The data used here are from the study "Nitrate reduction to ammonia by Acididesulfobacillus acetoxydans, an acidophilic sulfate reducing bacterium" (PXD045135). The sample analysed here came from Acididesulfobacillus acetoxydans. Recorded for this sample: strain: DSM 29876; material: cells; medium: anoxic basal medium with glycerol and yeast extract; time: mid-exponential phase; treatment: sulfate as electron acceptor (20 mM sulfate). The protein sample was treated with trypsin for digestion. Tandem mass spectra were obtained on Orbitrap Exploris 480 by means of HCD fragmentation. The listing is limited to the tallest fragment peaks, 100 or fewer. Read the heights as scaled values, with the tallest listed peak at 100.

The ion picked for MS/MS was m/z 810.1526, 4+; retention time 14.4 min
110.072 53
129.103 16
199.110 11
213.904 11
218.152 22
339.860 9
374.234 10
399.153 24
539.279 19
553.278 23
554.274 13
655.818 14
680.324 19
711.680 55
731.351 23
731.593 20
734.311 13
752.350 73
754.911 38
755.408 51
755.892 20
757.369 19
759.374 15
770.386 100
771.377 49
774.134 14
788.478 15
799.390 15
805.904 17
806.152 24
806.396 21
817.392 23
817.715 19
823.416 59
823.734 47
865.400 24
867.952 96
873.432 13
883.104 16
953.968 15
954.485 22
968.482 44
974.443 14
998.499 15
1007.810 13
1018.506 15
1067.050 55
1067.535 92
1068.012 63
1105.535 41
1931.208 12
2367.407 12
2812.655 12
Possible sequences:
#1 AAAGERVDPTHPEGDPEPGGRSEHPVAFGVAK (very likely)
Elemental formula: C139H213N43O47
Calculated monoisotopic mass: 3236.5599 Da
Share of listed intensity explained: 62%
Protein's organism: Acididesulfobacillus acetoxydans
Neutral mass: 3236.581 Da
Order not fixed by the main ion series: A1-D8, P9-T10, G14-D15, P16-E17, P18-H24, P25-F28, A31-K32
Fragment ions: 110.072 (imm(H)) | 129.103 (y1-H2O+) | 199.110 (internal PT) | 218.152 (y2+) | 374.234 (y4+) | 399.153 (internal PEGD) | 553.278 (b11++) | 711.680 (y21+++) | 752.350 (b15++) | 754.911 (y15++) | 755.408 (y15++ isotope) | 757.369 (y22+++) | 770.386 (b8+) | 788.478 (y8+) | 805.904 (precursor-NH3++++) | 806.152 (precursor-NH3++++ isotope) | 806.396 (precursor-NH3++++ 2nd isotope) | 817.392 (b24+++) | 823.416 (y24+++) | 865.400 (b17++) | 867.952 (y17++) | 953.968 (y19++) | 968.482 (b10+) | 974.443 (b29+++) | 1018.506 (y20++) | 1067.050 (y21++) | 1105.535 (b11+)